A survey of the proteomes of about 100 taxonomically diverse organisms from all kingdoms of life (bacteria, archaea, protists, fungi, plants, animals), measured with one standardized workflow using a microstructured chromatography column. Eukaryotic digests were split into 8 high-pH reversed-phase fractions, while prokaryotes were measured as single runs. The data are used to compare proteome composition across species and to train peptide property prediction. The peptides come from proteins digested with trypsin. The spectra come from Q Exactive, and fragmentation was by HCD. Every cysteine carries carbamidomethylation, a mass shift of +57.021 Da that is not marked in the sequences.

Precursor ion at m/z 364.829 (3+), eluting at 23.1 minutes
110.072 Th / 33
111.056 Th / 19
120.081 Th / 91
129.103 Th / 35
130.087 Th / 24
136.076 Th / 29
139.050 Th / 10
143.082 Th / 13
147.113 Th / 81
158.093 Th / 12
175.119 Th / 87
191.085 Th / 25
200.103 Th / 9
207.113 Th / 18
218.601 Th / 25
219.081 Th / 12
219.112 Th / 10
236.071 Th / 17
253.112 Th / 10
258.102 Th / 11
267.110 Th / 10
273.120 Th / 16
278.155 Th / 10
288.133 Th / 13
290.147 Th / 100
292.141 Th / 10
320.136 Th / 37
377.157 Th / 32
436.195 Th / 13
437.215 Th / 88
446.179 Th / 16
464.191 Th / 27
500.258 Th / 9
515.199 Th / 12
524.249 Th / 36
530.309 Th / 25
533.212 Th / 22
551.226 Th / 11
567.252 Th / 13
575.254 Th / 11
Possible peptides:
#1 EAHGSSSFDR [0.90]
PTMs: none
Elemental formula: C44H65N15O18
Calculated mass: 1091.4632 Da
Intensity explained: 54%
Cleavages seen: 4 of 9
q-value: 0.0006
Order not shown by the fragments: E1-S6
Explained peaks:
110.072	imm. H
120.081	imm. F
158.093	y1-NH3
175.119	y1
219.112	y3²⁺
273.120	y2-NH3
290.147	y2
320.136	b3-H2O
377.157	b4-H2O
437.215	y3
464.191	b5-H2O
524.249	y4
551.226	b6-H2O